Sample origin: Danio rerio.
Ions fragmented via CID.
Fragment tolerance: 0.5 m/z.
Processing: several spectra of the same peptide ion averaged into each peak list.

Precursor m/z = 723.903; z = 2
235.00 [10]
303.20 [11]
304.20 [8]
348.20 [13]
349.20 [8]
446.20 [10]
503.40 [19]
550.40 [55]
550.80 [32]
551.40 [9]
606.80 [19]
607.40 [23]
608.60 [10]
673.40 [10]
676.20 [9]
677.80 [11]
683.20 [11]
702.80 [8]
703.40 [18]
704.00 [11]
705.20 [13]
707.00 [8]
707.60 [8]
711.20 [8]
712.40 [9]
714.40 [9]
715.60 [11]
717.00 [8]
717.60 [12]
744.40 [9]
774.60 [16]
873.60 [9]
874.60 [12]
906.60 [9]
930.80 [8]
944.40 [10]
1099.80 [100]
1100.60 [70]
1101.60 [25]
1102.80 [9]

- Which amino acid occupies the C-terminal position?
  K = lysine.

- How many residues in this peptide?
  13 residues long.

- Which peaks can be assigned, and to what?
  446.20: y3+; 503.40: y4+; 703.40: y6+; 774.60: y7+; 873.60: y8+; 1099.80: y10+; 550.40: y10++; 606.80: y11++; 235.00: b2+; 348.20: b3+; 673.40: b6+; 744.40: b7+; 944.40: b9+

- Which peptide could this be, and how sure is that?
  {"YAIPEVASLGIWK": 0.99}

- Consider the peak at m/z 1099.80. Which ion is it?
  The peak at m/z 1099.80 comes from y10+, that is, the last 10 residues (PEVASLGIWK), charge 1+.

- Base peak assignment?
  m/z 1099.80 = y10+; the last 10 residues (PEVASLGIWK), charge 1+.

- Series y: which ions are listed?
  y3, y4, y6, y7, y8, y10 and y11.

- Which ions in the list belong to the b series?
  b2, b3, b6, b7 and b9.